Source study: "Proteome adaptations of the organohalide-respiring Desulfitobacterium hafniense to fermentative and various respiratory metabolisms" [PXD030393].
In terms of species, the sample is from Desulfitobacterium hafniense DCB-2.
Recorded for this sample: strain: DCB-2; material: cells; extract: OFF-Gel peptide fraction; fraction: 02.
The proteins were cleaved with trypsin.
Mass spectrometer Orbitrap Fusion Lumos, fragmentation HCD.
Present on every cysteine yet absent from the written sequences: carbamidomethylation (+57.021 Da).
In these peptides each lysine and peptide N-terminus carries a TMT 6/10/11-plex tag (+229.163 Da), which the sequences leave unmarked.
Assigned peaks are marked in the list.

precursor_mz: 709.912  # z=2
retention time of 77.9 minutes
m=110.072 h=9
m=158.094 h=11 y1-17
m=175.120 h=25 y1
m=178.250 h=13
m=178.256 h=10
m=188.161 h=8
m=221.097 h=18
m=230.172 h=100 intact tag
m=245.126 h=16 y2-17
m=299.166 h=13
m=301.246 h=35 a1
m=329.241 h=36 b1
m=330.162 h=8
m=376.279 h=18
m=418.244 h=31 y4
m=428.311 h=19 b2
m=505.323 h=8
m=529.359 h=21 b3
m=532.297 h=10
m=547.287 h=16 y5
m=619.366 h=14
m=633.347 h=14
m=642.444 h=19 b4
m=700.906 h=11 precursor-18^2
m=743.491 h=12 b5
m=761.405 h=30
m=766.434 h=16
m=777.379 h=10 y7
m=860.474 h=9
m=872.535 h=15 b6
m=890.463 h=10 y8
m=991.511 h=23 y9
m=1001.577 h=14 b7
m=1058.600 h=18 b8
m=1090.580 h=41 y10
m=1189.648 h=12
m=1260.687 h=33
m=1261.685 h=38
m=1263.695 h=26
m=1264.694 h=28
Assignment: VVTLTEQ(+0.98)GVSR (high, 99%)
Mods: deamidation on Q7 | From protein: Protein translocase subunit SecA (secA, Q24MT3) | Position in protein: 257-267 | Species: Desulfitobacterium hafniense | Residues the ladder does not order: V9-S10